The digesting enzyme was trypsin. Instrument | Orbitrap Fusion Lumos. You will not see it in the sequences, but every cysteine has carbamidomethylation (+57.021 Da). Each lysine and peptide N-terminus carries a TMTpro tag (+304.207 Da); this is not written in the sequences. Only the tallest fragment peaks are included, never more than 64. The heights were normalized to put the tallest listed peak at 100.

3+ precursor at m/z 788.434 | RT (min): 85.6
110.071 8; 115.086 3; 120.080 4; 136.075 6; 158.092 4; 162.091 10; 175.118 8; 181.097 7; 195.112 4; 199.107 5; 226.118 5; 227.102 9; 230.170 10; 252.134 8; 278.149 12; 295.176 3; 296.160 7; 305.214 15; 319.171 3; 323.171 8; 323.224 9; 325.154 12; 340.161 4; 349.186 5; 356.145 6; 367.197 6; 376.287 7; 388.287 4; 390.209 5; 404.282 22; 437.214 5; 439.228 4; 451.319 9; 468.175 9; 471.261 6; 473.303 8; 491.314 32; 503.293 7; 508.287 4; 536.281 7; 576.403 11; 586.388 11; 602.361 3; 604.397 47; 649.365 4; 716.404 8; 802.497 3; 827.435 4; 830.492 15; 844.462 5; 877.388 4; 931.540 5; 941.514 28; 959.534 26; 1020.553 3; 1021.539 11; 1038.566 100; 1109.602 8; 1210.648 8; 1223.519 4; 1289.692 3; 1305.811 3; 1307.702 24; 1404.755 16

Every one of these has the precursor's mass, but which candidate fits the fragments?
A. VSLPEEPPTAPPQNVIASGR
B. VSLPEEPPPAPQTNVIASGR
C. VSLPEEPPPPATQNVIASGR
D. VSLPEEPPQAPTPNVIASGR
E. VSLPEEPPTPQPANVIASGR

A = VSLPEEPPTAPPQNVIASGR. The counts of b and y ions that match are 19 for A, 14 for B, 15 for C, 14 for D and 15 for E.

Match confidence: secure
Peak annotations: 1038.566 = y10 | 604.397 = b3 | 491.314 = b2 | 941.514 = y9 | 959.534 = b6 | 1307.702 = y13 | 404.282 = b1 | 1404.755 = y14 | 305.214 = whole tag | 830.492 = b5 | 278.149 = int PPT-H2O | 576.403 = a3 | 586.388 = b3-H2O | 1021.539 = y10-NH3 | 227.102 = int PE | 175.118 = y1 | 716.404 = y7 | 323.171 = int PPQ | 1210.648 = y12 | 473.303 = b2-H2O | 1109.602 = y11 | 181.097 = int PT-H2O | 296.160 = int PPT | 503.293 = y5 | 536.281 = int PPQNV | 376.287 = a1 | 367.197 = int PPTA | 356.145 = int PEE | 471.261 = y9++ | 844.462 = y8 | 226.118 = int PQ | 390.209 = y4 | 199.107 = int PT | 437.214 = int PPQN | 931.540 = a6 | 340.161 = int PQN | 195.112 = int PP | 827.435 = y8-NH3 | 439.228 = int PQNV | 649.365 = int PPQNVI | 158.092 = y1-NH3 | 1020.553 = y10-H2O | 1289.692 = y13-H2O | 602.361 = y6 | 802.497 = a5 | 319.171 = y3